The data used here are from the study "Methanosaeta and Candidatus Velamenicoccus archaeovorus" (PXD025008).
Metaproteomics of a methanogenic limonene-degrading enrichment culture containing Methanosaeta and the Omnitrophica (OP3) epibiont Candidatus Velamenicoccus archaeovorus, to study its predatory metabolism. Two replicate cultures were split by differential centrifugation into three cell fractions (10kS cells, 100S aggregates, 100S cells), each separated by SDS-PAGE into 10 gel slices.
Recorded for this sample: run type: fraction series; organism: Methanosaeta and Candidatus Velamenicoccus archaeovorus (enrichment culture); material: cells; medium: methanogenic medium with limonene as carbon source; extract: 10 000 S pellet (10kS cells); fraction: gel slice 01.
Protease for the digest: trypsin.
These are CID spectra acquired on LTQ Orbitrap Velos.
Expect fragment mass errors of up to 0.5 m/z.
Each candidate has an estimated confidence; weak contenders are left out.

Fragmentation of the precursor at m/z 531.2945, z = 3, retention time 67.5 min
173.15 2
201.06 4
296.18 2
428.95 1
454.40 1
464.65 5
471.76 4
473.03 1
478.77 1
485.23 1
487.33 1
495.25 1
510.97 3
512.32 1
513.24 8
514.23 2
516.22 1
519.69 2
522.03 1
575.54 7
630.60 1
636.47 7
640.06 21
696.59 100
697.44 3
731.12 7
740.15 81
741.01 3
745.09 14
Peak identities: 201.06: b2, 464.65: y11+++, 510.97: y8++, 575.54: y9++, 636.47: y5, 640.06: y10++, 696.59: y11++, 731.12: y12-H2O++, 740.15: y12++
Suggested sequence: ISLEEIDRVLNYK
Estimated probability: 99%
Modified residues: none
Monoisotopic mass: 1590.8617 Da
Precursor mass error: -0.0 ppm
Bonds covered: 6 of 12
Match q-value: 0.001
Precursor neutral mass: 1590.862 Da
Order not fixed by the main ion series: I6-R8, V9-K13